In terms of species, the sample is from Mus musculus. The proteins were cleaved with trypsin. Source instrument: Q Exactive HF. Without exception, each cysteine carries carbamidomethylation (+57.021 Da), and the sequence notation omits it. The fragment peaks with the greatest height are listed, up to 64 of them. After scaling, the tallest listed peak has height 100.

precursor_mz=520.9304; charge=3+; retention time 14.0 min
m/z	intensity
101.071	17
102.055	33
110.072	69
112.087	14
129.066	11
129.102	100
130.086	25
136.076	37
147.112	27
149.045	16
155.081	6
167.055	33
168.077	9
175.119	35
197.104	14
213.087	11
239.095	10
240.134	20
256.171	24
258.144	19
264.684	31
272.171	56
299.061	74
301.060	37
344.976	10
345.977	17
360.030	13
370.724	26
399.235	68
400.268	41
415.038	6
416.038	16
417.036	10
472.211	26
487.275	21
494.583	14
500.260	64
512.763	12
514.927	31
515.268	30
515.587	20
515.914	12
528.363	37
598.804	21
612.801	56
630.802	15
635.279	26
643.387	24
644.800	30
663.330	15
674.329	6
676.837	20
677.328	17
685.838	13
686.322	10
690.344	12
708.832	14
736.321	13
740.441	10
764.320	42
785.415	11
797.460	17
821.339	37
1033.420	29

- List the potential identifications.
  GREEYEGPN[Deamidated]KKPR
P(correct): 0.99
Next best: -

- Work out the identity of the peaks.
  175.119 = y1+, 272.171 = y2+, 400.268 = y3+, 528.363 = y4+, 264.684 = y4++, 643.387 = y5+, 740.441 = y6+, 370.724 = y6++, 797.460 = y7+, 399.235 = y7++, 674.329 = y11++, 472.211 = b4+, 635.279 = b5+, 764.320 = b6+, 821.339 = b7+, 1033.420 = b9+, 256.171 = y4-NH3++, 197.104 = b2-NH3+, 736.321 = a6+, 514.927 = p-H2O+++, 102.055 = imm E, 112.087 = imm R-NH3, 136.076 = imm Y

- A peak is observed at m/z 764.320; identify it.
  m/z 764.320 is assigned as b6+, that is, the first 6 residues (GREEYE), charge 1+.

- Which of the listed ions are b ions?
  b4, b5, b6, b7 and b9.

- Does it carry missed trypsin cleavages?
  The chain stayed uncut after R2 and K10, which makes 2.

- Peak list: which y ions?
  y1, y2, y3, y4, y5, y6, y7 and y11.